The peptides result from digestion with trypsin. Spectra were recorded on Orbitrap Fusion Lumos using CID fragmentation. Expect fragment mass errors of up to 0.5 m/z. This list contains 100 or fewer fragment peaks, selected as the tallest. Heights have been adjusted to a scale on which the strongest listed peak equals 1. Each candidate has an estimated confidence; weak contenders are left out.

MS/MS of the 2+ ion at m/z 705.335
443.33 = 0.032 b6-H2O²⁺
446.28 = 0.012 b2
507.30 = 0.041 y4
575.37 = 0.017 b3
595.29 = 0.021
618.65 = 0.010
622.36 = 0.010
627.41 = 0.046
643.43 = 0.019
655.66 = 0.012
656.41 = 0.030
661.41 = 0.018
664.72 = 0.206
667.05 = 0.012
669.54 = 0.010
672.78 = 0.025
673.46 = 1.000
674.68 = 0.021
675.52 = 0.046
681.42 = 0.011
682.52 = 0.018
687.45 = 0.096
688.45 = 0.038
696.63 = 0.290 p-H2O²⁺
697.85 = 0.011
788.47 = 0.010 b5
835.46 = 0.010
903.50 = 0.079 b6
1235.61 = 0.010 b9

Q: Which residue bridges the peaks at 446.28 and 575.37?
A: The observed gap, 129.09, agrees with the residue mass of glutamate (E), 129.04.

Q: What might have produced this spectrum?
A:
* (tmt)-SEEGRDM(ox)ANR - almost certain

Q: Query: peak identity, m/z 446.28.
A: The signal at m/z 446.28 corresponds to b2, namely the first 2 residues (SE), charge 1+.

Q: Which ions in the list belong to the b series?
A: b2, b3, b5, b6 and b9.

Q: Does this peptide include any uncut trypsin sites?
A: Missed cleavages: 1; C-terminal to R5.